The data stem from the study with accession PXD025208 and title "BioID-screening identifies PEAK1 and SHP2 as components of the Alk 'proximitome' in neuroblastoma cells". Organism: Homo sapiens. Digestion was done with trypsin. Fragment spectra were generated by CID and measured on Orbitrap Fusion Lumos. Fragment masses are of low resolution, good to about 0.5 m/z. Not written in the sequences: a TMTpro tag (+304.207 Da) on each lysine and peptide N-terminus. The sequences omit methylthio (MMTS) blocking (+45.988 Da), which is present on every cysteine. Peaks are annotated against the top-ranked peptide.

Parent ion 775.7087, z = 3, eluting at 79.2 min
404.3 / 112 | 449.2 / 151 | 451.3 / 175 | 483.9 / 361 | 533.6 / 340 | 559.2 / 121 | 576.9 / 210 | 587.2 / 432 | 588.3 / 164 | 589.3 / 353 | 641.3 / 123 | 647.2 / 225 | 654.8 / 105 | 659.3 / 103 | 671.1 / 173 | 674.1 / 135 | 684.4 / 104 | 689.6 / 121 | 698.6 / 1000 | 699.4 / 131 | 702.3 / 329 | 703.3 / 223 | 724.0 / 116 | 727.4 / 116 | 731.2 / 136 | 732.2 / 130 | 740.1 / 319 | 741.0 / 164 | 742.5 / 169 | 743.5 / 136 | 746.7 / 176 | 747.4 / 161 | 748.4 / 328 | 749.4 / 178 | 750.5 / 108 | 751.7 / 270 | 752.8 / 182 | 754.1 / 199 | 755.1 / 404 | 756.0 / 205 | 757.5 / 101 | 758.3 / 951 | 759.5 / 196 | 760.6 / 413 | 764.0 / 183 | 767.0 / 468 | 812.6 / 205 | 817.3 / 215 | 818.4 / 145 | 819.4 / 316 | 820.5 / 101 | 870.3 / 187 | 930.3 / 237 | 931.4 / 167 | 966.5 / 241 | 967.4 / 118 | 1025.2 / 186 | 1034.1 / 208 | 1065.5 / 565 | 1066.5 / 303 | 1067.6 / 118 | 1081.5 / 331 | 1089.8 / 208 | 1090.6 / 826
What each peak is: b1 at 404.3, y5 at 587.2, y5 isotope at 588.3, b10^2+ at 698.6, y6 at 702.3, b4 at 748.4, b4 isotope at 749.4, b11^2+ at 755.1, b12^2+ at 812.6, y7 at 817.3, y7 isotope at 818.4, b5 at 819.4, b5 isotope at 820.5, y8 at 930.3, y8 isotope at 931.4, b6 at 966.5, b6 isotope at 967.4, b7 at 1065.5, b7 isotope at 1066.5
Candidate: VQTDAFVSNELDDPDDLQ (prob. 90%)
Mods: only the fixed ones
Explained intensity: 35%
Cleavages seen: 9 of 17
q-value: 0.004
Protein match: Translation initiation factor eIF2B subunit delta (EIF2B4, Q9UI10)
Position in protein: 447-464
Stretches of unproven order: Q2-D4, S8-E10, P14-Q18